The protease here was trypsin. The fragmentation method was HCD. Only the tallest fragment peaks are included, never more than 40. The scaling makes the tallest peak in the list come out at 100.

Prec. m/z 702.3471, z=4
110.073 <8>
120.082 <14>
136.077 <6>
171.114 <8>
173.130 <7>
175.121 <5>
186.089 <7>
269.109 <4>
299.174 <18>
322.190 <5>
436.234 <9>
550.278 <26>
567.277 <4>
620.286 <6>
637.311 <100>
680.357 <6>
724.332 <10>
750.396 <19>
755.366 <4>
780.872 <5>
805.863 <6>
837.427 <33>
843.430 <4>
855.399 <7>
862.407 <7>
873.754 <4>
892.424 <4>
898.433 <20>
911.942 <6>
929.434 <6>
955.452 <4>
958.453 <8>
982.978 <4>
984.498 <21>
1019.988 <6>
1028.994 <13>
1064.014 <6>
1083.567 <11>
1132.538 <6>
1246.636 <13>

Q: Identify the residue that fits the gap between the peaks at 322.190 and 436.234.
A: Between the peaks lies a gap of 114.044, matching asparagine (N), for which the residue mass is 114.043.

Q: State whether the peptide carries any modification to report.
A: Modifications to report: none.

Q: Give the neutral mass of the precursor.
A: Neutral mass = 4 × (m/z − 1.00728) = 2805.359 Da.

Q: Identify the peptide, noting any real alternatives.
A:
- IGQLMHYDYSSHKYVFSISNNFR (almost certain)

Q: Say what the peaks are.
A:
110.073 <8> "immonium H"
120.082 <14> "immonium F"
136.077 <6> "immonium Y"
171.114 <8> "b2"
173.130 <7> "unassigned"
175.121 <5> "y1"
186.089 <7> "int(GQ)"
269.109 <4> "int(MH)"
299.174 <18> "b3"
322.190 <5> "y2"
436.234 <9> "y3"
550.278 <26> "y4"
567.277 <4> "unassigned"
620.286 <6> "y5-17"
637.311 <100> "y5"
680.357 <6> "b6"
724.332 <10> "unassigned"
750.396 <19> "y6"
755.366 <4> "y18^3"
780.872 <5> "b13^2"
805.863 <6> "unassigned"
837.427 <33> "y7"
843.430 <4> "b7"
855.399 <7> "unassigned"
862.407 <7> "b14^2"
873.754 <4> "unassigned"
892.424 <4> "unassigned"
898.433 <20> "y22^3"
911.942 <6> "b15^2"
929.434 <6> "unassigned"
955.452 <4> "unassigned"
958.453 <8> "b8"
982.978 <4> "unassigned"
984.498 <21> "y8"
1019.988 <6> "b17-18^2"
1028.994 <13> "b17^2"
1064.014 <6> "y17^2"
1083.567 <11> "y9"
1132.538 <6> "y18^2"
1246.636 <13> "y10"

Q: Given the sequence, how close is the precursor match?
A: The m/z should be 702.3406 in theory, so the error is +9.2 ppm.

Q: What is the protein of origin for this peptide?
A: Alpha-N-acetylneuraminate alpha-2,8-sialyltransferase ST8SIA3 (ST8SIA3, O43173), residues 123 to 145.

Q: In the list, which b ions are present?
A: b2, b3, b6, b7, b8, b13, b14, b15 and b17.